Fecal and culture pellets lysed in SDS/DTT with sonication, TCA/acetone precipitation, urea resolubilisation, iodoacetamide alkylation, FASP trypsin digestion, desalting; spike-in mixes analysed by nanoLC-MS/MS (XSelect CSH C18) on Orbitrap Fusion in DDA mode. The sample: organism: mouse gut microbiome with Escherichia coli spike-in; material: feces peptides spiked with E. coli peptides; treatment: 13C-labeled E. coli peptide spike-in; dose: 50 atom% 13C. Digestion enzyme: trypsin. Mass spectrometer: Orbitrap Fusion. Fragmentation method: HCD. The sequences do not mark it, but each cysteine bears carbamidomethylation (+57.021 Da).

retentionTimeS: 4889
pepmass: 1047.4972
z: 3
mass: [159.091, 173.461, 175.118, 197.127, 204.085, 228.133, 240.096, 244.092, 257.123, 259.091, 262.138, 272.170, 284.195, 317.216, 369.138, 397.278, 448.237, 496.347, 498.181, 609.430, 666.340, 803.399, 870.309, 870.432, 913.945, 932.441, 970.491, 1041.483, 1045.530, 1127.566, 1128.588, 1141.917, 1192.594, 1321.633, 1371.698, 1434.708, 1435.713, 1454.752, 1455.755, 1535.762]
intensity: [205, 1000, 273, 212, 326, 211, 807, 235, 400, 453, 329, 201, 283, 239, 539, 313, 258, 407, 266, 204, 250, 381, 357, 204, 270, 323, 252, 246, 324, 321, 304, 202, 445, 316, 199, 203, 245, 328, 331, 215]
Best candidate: QQEEENEGGSILSGFTLEFLEHAFSVDK
P(correct): 99%
Alternatives: none found
Mods: none
Intensity explained: 59%
Cleavages seen: 15 of 27
What each peak is:
| m/z | ion |
|---|---|
| 262.14 | y2 |
| 448.24 | y4 |
| 666.34 | y6 |
| 803.40 | y7 |
| 932.44 | y8 |
| 1045.53 | y9 |
| 1192.59 | y10 |
| 1321.63 | y11 |
| 1434.71 | y12 |
| 1535.76 | y13 |
| 870.43 | y15^2 |
| 913.95 | y16^2 |
| 970.49 | y17^2 |
| 1127.57 | y21^2 |
| 257.12 | b2 |
| 240.10 | b2-NH3 |
| 369.14 | b3-NH3 |
| 498.18 | b4-NH3 |
| 870.31 | b7-NH3 |
| 1041.48 | prec-H2O^3 |
| 244.09 | internal EN |
| 259.09 | internal EE |
| 1435.71 | y12 13C |